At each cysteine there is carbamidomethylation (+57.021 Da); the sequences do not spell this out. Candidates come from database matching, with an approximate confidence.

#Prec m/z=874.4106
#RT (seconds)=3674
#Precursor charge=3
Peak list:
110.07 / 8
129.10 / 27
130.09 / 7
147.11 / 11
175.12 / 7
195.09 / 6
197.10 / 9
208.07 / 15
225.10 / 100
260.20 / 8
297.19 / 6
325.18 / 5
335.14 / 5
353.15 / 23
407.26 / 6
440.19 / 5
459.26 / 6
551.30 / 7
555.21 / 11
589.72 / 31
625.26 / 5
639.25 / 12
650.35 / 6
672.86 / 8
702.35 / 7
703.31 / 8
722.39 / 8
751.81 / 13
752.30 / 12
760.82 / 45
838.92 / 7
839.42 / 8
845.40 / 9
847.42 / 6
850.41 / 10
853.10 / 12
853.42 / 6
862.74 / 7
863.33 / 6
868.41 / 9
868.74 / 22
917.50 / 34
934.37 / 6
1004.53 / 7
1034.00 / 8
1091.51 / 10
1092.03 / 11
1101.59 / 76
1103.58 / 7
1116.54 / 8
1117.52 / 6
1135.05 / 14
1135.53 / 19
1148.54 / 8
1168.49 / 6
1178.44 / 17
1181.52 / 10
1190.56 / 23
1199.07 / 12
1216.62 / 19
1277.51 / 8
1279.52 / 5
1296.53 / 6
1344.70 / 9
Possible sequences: {"SHQSN(deam)GNHAEDVKDPSPGLNEFLK": "very strong"}
Mods: deamidation on N5 | Explained intensity: 79% | Bond coverage: 17 of 23 | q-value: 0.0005 | Organism: Marchantia polymorpha | Observed mass: 2620.210 Da
Labelled peaks:
225.10: b2
1101.59: y10
760.82: b14 2+
917.50: y8
589.72: b11 2+
129.10: y1-H2O
1190.56: y22-NH3 2+
353.15: b3
868.74: precursor-NH3 3+
1216.62: y11
1178.44: b11
1135.05: y21 2+
751.81: b14-H2O 2+
639.25: b12 2+
1199.07: y22 2+
752.30: b14-NH3 2+
147.11: y1
555.21: b5
1091.51: y20 2+
1181.52: b22 2+
1344.70: y12
197.10: a2
868.41: precursor-H2O 3+
845.40: y23 3+
110.07: imm(H)
722.39: y13 2+
260.20: y2
1277.51: b12
672.86: y12 2+
1034.00: y19 2+
703.31: b13 2+
1004.53: y9
130.09: y1-NH3
551.30: y10 2+
407.26: y3
459.26: y8 2+
650.35: y5
934.37: b9
863.33: b8
440.19: b4
335.14: b3-H2O

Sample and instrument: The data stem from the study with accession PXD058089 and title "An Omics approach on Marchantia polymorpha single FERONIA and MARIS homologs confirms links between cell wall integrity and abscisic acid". Sample: Marchantia polymorpha. Sample details: run type: fraction series; material: thallus with rhizoids; pooled conditions: Tak-1, Tak-2, Mpfer-1, Mpmri-1; extract: strong cation exchange fractionation; fraction: SCX fraction 8. Digestion enzyme: trypsin. MS/MS on Q Exactive Plus, fragmentation by HCD.